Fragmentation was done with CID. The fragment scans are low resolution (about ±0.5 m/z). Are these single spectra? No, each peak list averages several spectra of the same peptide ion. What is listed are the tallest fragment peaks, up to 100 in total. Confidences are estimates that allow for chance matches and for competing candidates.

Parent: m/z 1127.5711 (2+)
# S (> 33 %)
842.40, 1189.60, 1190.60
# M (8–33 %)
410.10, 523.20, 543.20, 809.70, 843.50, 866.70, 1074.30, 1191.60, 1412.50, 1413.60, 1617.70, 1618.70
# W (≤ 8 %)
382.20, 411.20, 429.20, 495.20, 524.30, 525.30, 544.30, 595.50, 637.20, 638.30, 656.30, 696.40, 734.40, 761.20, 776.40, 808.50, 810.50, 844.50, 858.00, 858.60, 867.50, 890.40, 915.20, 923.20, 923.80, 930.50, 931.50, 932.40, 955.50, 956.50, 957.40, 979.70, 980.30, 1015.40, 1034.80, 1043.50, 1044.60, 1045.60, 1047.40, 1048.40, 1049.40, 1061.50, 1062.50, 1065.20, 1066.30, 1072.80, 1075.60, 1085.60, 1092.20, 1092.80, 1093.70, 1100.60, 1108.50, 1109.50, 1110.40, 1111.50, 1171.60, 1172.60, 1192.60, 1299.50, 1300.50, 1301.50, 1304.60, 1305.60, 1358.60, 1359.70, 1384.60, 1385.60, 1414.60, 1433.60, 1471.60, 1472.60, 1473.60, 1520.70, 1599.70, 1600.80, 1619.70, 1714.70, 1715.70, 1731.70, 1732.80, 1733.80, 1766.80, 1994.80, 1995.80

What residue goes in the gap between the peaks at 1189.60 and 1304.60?
Observed difference: 115.00. Matching residue: aspartate (D). Residue mass: 115.03.

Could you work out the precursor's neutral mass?
2253.128 Da, the result of (m/z minus 1.00728) times 2.

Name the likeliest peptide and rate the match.
Q[-17.0265]GQIINPSEDPHLPQEEVLK (high, 99%)

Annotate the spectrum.
842.40  y7
955.50  y8
1189.60  y10
1304.60  y11
1617.70  y14
809.70  y14^2
1731.70  y15
866.70  y15^2
1043.50  y18^2
410.10  b4
523.20  b5
637.20  b6
1299.50  b12
1412.50  b13
1766.80  b16
1075.60  y9-NH3
1171.60  y10-H2O
1048.40  b10-NH3
382.20  a4
495.20  a5
1384.60  a13
411.20  b4 13C
524.30  b5 13C
638.30  b6 13C
843.50  y7 13C
956.50  y8 13C
1049.40  b10-NH3 13C
1190.60  y10 13C
1300.50  b12 13C
1305.60  y11 13C
1413.60  b13 13C
1618.70  y14 13C
1732.80  y15 13C

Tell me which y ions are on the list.
y7, y8, y10, y11, y14, y15 and y18.

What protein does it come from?
2-oxoisovalerate dehydrogenase subunit alpha, mitochondrial (Bckdha, P11960), residues 81 to 100.

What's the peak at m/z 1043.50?
m/z 1043.50: y18^2, the last 18 residues (QIINPSEDPHLPQEEVLK), charge 2+.

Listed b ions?
b4, b5, b6, b12, b13 and b16.